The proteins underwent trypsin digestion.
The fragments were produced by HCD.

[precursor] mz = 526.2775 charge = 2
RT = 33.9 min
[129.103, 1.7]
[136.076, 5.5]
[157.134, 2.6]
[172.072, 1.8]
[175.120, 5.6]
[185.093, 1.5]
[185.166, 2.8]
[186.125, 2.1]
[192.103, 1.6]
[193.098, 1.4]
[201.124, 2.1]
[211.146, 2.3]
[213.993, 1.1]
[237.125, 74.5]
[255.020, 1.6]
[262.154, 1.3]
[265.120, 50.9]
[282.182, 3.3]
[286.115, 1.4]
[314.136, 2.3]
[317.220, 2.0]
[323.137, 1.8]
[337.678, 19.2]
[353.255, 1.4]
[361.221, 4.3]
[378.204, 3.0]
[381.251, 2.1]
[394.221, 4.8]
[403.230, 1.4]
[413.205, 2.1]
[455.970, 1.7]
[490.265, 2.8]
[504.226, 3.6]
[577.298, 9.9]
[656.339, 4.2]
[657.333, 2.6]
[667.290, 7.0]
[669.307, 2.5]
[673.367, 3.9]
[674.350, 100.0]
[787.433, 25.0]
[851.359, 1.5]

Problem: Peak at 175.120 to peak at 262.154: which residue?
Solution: Here the gap is 87.034, a match for serine (S) with its residue mass of 87.032.

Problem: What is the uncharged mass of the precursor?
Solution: 1050.540 Da = 2 × (m/z − 1.00728).

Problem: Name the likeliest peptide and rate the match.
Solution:
  TYLPSQ(deam)VSR, 0.99

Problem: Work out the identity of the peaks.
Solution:
175.120  y1
262.154  y2
361.221  y3
490.265  y4
577.298  y5
674.350  y6
337.678  y6++
787.433  y7
394.221  y7++
265.120  b2
378.204  b3
656.339  y6-H2O
237.125  a2
185.093  PS internal
211.146  LP internal
314.136  PSQ(deam) internal
413.205  PSQ(deam)V internal
136.076  imm. Y

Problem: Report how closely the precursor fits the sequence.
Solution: We calculate m/z 526.2746, so the error is +5.6 ppm.

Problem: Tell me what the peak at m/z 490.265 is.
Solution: m/z: 490.265 | Ion: y4 | Description: the last 4 residues (QVSR), charge 1+

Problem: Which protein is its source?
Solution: Coatomer subunit beta' (COPB2, P35606), residues 760 to 768.

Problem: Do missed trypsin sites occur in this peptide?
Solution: No missed cleavages.